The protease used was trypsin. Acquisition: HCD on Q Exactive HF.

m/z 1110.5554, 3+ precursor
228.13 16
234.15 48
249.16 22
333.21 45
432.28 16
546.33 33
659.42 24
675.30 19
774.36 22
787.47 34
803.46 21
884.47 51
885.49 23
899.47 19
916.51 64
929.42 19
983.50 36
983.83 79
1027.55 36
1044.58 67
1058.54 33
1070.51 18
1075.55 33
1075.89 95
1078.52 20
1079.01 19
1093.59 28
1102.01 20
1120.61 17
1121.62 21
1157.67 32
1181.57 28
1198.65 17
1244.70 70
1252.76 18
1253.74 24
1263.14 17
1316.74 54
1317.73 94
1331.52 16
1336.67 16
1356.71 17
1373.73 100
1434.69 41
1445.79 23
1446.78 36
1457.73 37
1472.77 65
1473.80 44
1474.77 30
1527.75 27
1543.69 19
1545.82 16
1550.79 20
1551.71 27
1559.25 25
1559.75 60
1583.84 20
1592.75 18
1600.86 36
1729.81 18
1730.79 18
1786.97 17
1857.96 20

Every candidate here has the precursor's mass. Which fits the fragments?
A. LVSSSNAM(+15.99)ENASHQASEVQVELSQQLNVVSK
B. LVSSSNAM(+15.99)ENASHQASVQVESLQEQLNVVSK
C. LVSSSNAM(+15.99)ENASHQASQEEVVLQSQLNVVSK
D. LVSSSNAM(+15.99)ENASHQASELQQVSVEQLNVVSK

B

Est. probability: 0.99
Fragment ions:
- 234.15: y2
- 333.21: y3
- 432.28: y4
- 546.33: y5
- 659.42: y6
- 787.47: y7
- 885.49: y16-NH3++
- 899.47: y8-NH3
- 916.51: y8
- 929.42: b18++
- 1027.55: y9-NH3
- 1044.58: y9
- 1157.67: y10
- 1244.70: y11
- 1356.71: y12-NH3
- 1373.73: y12
- 1472.77: y13
- 1543.69: b15
- 1559.25: y29++
- 1559.75: y29++ isotope
- 1583.84: y14-NH3
- 1600.86: y14
- 1729.81: b17
- 1786.97: y16
- 1857.96: y17